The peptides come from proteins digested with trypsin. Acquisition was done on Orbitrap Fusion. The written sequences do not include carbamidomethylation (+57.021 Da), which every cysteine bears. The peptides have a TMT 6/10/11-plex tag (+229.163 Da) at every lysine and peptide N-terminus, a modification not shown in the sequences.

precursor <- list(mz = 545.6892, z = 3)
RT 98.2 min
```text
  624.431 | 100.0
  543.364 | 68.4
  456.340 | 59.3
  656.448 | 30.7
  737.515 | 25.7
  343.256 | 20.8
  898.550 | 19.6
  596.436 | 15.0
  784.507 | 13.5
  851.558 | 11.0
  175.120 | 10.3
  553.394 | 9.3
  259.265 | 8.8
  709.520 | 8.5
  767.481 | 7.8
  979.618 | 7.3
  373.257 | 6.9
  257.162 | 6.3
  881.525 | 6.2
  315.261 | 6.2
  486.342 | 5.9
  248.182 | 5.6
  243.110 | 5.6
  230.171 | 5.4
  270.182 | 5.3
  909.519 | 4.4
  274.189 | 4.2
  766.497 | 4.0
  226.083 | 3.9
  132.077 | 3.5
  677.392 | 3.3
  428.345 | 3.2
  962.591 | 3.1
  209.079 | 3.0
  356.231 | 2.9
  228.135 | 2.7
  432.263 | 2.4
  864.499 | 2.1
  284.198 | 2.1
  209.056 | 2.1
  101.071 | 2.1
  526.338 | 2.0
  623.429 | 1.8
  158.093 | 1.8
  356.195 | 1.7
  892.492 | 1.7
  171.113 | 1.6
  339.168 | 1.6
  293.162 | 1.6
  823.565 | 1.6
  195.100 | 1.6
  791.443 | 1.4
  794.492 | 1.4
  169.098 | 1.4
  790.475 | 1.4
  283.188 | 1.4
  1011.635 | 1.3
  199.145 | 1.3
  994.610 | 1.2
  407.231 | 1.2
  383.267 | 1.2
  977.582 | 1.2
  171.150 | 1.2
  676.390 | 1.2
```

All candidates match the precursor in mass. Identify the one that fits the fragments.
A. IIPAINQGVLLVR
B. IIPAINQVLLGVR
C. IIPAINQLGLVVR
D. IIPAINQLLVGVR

Answer: C

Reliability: 0.99
Ion assignments:
101.071 immonium Q
158.093 y1-17
169.098 PA internal
171.113 LG internal
171.150 VV-28 internal
175.120 y1
199.145 VV internal
228.135 IN internal
230.171 cleaved tag
243.110 NQ internal
257.162 y2-17
270.182 GLV internal
274.189 y2
284.198 LGL internal
315.261 a1
343.256 b1
356.195 INQ internal
356.231 y3-17
373.257 y3
383.267 LGLV internal
428.345 a2
456.340 b2
486.342 y4
526.338 y5-17
543.364 y5
553.394 b3
596.436 a4
624.431 b4
656.448 y6
709.520 a5
737.515 b5
767.481 y7-17
784.507 y7
823.565 a6
851.558 b6
881.525 y8-17
898.550 y8
962.591 b7-17
979.618 b7
994.610 y9-17
1011.635 y9